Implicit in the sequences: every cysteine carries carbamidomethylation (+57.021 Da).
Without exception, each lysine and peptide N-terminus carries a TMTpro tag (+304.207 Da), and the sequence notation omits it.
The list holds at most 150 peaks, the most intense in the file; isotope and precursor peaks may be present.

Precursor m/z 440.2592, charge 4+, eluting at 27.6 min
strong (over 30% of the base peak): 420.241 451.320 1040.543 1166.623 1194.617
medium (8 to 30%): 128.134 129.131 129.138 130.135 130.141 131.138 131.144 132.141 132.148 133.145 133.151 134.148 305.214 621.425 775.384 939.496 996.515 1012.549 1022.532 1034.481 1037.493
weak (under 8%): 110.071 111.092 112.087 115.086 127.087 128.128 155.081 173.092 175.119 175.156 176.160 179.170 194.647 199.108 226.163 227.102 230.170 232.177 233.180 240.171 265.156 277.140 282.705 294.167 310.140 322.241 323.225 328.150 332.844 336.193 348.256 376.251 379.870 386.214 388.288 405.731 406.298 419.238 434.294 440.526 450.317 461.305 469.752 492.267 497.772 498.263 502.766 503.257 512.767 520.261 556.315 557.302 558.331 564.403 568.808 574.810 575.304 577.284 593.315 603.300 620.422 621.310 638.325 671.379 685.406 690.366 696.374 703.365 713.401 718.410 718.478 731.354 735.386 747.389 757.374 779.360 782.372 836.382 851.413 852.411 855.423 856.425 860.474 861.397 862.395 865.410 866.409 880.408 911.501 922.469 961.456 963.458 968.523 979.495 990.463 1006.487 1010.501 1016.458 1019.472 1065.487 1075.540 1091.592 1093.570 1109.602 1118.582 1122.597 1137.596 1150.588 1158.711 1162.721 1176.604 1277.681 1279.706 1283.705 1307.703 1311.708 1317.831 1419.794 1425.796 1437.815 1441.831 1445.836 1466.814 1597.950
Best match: DHRPETPGIK (prob. 0.99)
PTMs: only the fixed ones
Elemental formula: C65[13C]14H130N18[15N]4O22
Calculated mass: 1757.0081 Da
Precursor mass error: -0.2 ppm
Protein's organism: Rattus norvegicus
Residues the ladder does not order: none
Peak annotations: y1 +K at 451.320, y1++ at 226.163, y2 +I at 564.403, y2++ at 282.705, y3 +G at 621.425, y4 +P at 718.478, b1 +D at 420.241, b2 +H at 557.302, b3 +R at 713.401, b4++ +P at 405.731, b5 +E at 939.496, b6 +T at 1040.543, b7 +P at 1137.596, b7+++ at 379.870, b8 +G at 1194.617, b9 +I at 1307.703, y1-NH3 at 434.294, b3-NH3 at 696.374, b5-NH3 at 922.469, b6-H2O at 1022.532, b8-H2O at 1176.604, a3 at 685.406, a5 at 911.501, a6 at 1012.549, a7 at 1109.602, a8 at 1166.623, a9 at 1279.706, internal-PG-CO at 127.087, internal-PG at 155.081, internal-TP at 199.108, internal-PE at 227.102, internal-HR at 294.167, internal-PET-H2O at 310.140, internal-PET at 328.150, internal-HRPE at 520.261, imm H at 110.071, imm R-NH3 at 112.087, whole tag at 305.214, tag reporter at 128.128, tag reporter at 128.134, tag reporter at 129.131, tag reporter at 129.138, tag reporter at 130.135, tag reporter at 130.141, tag reporter at 131.138, tag reporter at 131.144, tag reporter at 132.141, tag reporter at 132.148, tag reporter at 133.145, tag reporter at 133.151, tag reporter at 134.148

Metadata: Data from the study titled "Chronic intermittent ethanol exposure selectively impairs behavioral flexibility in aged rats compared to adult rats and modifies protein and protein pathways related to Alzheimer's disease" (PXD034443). Source organism: Rattus norvegicus. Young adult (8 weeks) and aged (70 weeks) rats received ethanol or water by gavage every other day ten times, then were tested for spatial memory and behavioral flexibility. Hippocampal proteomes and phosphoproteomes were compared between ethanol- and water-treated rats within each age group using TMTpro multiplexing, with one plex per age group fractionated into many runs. Experimental condition: material: hippocampus; time: aged (70 weeks old at start); tmt mix: ethanol gavage and water gavage rats; fraction: 23. Digestion: trypsin. The peptides were measured on Q Exactive HF.